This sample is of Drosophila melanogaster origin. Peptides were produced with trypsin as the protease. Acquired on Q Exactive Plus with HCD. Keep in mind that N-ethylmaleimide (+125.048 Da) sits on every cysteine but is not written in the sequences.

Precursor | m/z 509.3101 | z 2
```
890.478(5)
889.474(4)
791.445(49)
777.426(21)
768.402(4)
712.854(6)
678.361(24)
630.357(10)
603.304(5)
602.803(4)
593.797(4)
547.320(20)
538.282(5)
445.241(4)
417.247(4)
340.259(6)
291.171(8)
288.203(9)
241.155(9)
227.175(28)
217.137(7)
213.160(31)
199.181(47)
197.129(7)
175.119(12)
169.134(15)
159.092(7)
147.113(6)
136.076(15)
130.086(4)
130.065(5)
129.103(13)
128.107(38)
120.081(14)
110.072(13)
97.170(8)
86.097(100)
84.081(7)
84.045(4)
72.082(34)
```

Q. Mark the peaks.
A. [(175.119, "y1"), (288.203, "y2"), (547.320, "y5"), (678.361, "y6"), (791.445, "y7"), (227.175, "b2"), (340.259, "b3"), (199.181, "a2"), (86.097, "imm(L/I)")]

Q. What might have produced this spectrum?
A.
- LIIMSATLR (confidence 0.99)